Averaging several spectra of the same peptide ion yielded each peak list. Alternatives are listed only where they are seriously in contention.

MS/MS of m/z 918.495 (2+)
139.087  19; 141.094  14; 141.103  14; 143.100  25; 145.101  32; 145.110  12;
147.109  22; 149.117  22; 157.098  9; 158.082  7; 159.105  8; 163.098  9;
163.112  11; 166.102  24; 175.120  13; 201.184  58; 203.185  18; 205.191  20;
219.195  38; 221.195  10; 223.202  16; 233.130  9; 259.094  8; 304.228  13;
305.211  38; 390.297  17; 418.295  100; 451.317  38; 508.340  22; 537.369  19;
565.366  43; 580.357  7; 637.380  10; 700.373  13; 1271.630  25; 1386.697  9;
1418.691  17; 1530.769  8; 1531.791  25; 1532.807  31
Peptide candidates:
  [+304.2054]-LFPYENMEGK[+304.2054]	99%
PTMs: an iTRAQ 8-plex tag on the N-terminus and an iTRAQ 8-plex tag on K10
Elemental formula: C70[13C]14H130N18[15N]2O23S
Calculated monoisotopic mass: 1834.9749 Da
Cleavages seen: 5 of 9
Protein match: UPF0227 protein YcfP (ycfP, P0A8E1)
Taxon: Escherichia coli
Order not fixed by the main ion series: P3-M7
Peaks accounted for: b1 (418.295), b2 (565.366), y1 (451.317), intact tag (305.211), y8 (1271.630), y2 (508.340), a2 (537.369), y9 (1418.691), a1 (390.297), y3 (637.380)

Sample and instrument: Taxon: Escherichia coli. Precursor fragmentation: HCD.